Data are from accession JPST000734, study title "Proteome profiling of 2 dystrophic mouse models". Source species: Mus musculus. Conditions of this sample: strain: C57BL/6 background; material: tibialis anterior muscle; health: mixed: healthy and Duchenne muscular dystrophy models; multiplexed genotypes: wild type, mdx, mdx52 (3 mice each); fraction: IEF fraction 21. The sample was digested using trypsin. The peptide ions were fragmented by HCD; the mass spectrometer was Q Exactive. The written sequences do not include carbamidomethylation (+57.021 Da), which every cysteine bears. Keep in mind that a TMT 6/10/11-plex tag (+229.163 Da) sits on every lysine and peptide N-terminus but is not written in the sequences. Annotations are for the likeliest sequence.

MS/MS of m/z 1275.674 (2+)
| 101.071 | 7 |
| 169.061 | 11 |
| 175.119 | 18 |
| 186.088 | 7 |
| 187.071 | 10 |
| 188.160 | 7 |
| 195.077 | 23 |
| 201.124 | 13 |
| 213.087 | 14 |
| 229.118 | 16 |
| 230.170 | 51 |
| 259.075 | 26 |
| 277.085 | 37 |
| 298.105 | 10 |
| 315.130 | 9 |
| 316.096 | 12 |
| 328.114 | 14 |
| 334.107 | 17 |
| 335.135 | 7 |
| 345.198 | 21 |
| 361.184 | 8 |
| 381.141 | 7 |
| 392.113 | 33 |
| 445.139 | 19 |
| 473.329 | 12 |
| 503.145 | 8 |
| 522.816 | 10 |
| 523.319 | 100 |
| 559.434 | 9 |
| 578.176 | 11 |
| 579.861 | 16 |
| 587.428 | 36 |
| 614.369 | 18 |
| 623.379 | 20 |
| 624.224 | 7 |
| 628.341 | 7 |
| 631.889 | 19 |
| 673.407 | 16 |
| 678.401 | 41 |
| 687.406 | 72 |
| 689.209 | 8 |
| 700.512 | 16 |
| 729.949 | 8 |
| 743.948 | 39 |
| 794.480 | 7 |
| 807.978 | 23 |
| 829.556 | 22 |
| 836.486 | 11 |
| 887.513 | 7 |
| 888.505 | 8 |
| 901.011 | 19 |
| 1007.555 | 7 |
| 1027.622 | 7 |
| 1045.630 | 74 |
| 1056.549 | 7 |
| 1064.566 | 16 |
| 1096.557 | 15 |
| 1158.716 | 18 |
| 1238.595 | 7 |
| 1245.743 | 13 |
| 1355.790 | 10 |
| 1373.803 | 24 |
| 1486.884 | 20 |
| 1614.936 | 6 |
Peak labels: 101.071 -> immonium Q, 229.118 -> y2-NH3, 230.170 -> cleaved tag, 315.130 -> int QGE, 316.096 -> int GEM[+15.9949]-H2O, 334.107 -> int GEM[+15.9949], 392.113 -> int M[+15.9949]ED, 559.434 -> a1, 587.428 -> b1, 700.512 -> b2, 743.948 -> b9++, 807.978 -> b10++, 829.556 -> b3, 836.486 -> b11++, 901.011 -> b12++, 1027.622 -> b5-H2O, 1045.630 -> b5, 1096.557 -> b15++, 1158.716 -> b6, 1245.743 -> b7, 1355.790 -> b8-H2O, 1373.803 -> b8, 1486.884 -> b9, 1614.936 -> b10
Match: KLETDISQIQGEM[+15.9949]EDIVQ
P(correct): 0.99
Alternatives: n/a
Modifications: oxidation on M13; Bond coverage: 12 of 17; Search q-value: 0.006